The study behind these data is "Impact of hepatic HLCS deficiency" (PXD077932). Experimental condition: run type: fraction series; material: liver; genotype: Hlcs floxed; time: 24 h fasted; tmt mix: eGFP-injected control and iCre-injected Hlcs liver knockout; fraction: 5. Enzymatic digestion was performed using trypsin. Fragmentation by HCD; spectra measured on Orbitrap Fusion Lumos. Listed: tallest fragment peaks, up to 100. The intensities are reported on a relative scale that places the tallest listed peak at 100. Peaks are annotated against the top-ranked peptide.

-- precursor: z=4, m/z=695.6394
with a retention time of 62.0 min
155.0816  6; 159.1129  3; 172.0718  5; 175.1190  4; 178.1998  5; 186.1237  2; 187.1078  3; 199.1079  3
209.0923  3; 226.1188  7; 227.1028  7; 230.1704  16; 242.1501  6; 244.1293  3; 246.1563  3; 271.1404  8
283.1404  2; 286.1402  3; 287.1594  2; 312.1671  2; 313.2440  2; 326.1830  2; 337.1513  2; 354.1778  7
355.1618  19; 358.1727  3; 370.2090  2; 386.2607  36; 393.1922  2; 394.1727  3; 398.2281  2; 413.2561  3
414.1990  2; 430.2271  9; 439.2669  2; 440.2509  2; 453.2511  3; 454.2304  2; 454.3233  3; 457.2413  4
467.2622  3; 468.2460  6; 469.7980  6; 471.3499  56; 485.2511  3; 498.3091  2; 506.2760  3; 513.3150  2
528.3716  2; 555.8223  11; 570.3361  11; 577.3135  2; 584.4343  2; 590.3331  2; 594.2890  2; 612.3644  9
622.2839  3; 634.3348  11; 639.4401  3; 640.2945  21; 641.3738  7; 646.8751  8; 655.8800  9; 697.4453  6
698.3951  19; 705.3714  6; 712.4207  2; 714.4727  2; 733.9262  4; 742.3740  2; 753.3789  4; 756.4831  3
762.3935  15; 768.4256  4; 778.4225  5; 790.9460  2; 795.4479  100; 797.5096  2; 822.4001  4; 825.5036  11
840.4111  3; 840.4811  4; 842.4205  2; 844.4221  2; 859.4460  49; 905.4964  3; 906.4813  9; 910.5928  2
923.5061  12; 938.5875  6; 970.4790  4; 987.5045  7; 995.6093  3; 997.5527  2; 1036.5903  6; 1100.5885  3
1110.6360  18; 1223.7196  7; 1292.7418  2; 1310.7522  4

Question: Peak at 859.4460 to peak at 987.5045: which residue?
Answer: The two peaks differ by 128.0585; this matches glutamine (Q), residue mass 128.0586.

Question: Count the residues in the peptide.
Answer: Its length is 25 residues.

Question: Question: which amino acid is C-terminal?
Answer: R, that is, arginine.

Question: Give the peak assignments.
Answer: int(PG) at 155.0816, int(SV-CO) at 159.1129, int(GN) at 172.0718, y(1) at 175.1190, int(SV) at 187.1078, int(PE-CO) at 199.1079, int(PE-H2O) at 209.0923, int(QP) at 226.1188, int(PE) at 227.1028, whole tag at 230.1704, int(QL) at 242.1501, int(SVG) at 244.1293, y(2) at 246.1563, int(VGN) at 271.1404, int(QPG) at 283.1404, int(LGD) at 286.1402, int(PEQ-H2O) at 337.1513, int(QPGA) at 354.1778, int(PEQ) at 355.1618, int(SVGN) at 358.1727, int(VGNV) at 370.2090, y(3) at 393.1922, y(9)-CH4SO(2+) at 398.2281, b(5)(2+) at 413.2561, int(QLGD) at 414.1990, y(9)(2+) at 430.2271, b(2)-NH3 at 454.3233, int(PGAGAI) at 467.2622, int(PEQL) at 468.2460, b(6)(2+) at 469.7980, b(2) at 471.3499, b(7)(2+) at 498.3091, y(4) at 506.2760, y(5)-CH4SO at 513.3150, b(8)(2+) at 555.8223, y(6)-CH4SO at 570.3361, y(5) at 577.3135, b(9)(2+) at 612.3644, y(6) at 634.3348, int(PEQLGD) at 640.2945, y(7)-CH4SO at 641.3738, b(10)-H2O(2+) at 646.8751, b(10)(2+) at 655.8800, b(4) at 697.4453, y(8)-CH4SO at 698.3951, y(7) at 705.3714, int(K[TMT6plex]PEQ) at 712.4207, b(12)(2+) at 733.9262, y(8) at 762.3935, b(13)(2+) at 790.9460, y(9)-CH4SO at 795.4479, a(5) at 797.5096, b(5) at 825.5036, b(14)(2+) at 840.4811, y(9)-NH3 at 842.4205, y(9) at 859.4460, a(6) at 910.5928, y(10)-CH4SO at 923.5061, b(6) at 938.5875, y(10)-NH3 at 970.4790, y(10) at 987.5045, b(7) at 995.6093, y(11)-CH4SO at 1036.5903, y(11) at 1100.5885, b(8) at 1110.6360, b(9) at 1223.7196, b(10)-H2O at 1292.7418, b(10) at 1310.7522

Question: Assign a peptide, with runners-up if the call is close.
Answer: {"LK[TMT6plex]PEQLGDISVGNVLQPGAGAIM[Oxidation]AR": 0.99}

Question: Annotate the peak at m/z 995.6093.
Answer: m/z 995.6093: b(7), the first 7 residues (LKPEQLG), charge 1+.

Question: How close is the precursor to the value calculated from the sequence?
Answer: Expected m/z 695.6389; deviation +0.7 ppm.

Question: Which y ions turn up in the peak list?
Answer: y1, y2, y3, y4, y5, y6, y7, y8, y9, y10 and y11.

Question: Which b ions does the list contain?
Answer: b2, b4, b5, b6, b7, b8, b9, b10, b12, b13 and b14.